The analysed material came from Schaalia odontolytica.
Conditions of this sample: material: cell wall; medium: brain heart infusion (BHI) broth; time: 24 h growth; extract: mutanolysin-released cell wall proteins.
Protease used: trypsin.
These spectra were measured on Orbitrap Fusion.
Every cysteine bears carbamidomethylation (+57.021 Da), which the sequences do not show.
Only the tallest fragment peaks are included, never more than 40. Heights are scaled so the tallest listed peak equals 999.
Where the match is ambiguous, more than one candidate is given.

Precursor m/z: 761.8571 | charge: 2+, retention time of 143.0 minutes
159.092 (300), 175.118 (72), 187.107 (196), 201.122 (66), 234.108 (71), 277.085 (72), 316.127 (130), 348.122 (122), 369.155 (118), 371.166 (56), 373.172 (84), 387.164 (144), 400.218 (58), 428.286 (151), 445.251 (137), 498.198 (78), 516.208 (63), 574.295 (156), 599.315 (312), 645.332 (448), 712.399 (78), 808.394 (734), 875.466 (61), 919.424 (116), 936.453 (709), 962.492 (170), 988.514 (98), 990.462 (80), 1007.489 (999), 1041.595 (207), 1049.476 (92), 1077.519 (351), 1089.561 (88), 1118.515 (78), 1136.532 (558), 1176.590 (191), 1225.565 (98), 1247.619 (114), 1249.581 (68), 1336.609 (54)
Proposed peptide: EAWEAQYAEAQAR
Match confidence: 90%
Could also be: n/a
PTMs: none
Precursor mass error: +9.7 ppm
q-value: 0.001
Assigned peaks:
159.092 300 immonium W
175.118 72 y1
187.107 196 n/a
201.122 66 n/a
234.108 71 n/a
277.085 72 n/a
316.127 130 internal-WE
348.122 122 n/a
369.155 118 b3-18
371.166 56 n/a
373.172 84 n/a
387.164 144 b3
400.218 58 n/a
428.286 151 n/a
445.251 137 y4
498.198 78 b4-18
516.208 63 b4
574.295 156 y5
599.315 312 n/a
645.332 448 y6
712.399 78 n/a
808.394 734 y7
875.466 61 n/a
919.424 116 y8-17
936.453 709 y8
962.492 170 n/a
988.514 98 n/a
990.462 80 y9-17
1007.489 999 y9
1041.595 207 n/a
1049.476 92 n/a
1077.519 351 n/a
1089.561 88 n/a
1118.515 78 y10-18
1136.532 558 y10
1176.590 191 n/a
1225.565 98 n/a
1247.619 114 n/a
1249.581 68 n/a
1336.609 54 n/a